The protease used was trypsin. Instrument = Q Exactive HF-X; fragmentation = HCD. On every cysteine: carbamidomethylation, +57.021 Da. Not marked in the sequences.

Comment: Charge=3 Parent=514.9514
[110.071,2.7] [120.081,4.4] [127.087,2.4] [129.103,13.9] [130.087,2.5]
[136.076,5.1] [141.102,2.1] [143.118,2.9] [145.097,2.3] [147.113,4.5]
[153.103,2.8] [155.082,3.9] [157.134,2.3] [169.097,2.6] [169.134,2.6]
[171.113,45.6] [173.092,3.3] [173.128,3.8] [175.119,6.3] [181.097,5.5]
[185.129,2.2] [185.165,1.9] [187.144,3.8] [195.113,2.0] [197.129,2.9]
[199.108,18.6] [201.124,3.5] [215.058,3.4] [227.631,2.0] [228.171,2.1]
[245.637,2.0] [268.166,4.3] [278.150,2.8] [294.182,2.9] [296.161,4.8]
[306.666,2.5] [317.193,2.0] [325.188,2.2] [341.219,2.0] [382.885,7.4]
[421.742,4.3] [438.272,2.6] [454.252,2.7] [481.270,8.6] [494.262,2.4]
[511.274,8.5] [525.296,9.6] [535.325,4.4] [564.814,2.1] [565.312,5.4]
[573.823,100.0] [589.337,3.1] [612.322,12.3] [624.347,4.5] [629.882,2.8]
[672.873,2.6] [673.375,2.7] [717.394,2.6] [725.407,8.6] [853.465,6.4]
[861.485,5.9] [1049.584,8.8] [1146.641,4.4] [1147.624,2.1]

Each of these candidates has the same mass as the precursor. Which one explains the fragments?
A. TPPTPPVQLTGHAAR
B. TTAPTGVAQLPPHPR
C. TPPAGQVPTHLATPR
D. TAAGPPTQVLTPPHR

A; TPPTPPVQLTGHAAR. The b and y ion matches total 18 for A, 1 for B, 5 for C and 2 for D.

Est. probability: 99%
Assigned peaks: y1 (175.12) | y3 (317.19) | y4 (454.25) | y4(2+) (227.63) | y5 (511.27) | y6 (612.32) | y6(2+) (306.67) | y7 (725.41) | y8 (853.47) | y10 (1049.58) | y10(2+) (525.30) | y11 (1146.64) | y11(2+) (573.82) | y12(2+) (624.35) | y13(2+) (672.87) | y14(3+) (481.27) | b2 (199.11) | b3 (296.16) | b5 (494.26) | y11-H2O(2+) (564.81) | y11-NH3(2+) (565.31) | b2-H2O (181.10) | b3-H2O (278.15) | a2 (171.11) | a3 (268.17) | internal PV-CO (169.13) | internal PP (195.11) | internal PV (197.13) | internal PPV (294.18) | internal PVQ (325.19) | internal PPTPPV (589.34) | imm H (110.07) | y13(2+) isotope (673.38)
Probably co-isolated: ATLAVVKPSAAPPPPK, charge 3, m/z 515.31; its peaks: y1 (147.11) | b2 (173.09) | y3 (341.22) | y4 (438.27) | y5 (535.33) | y9 (861.49)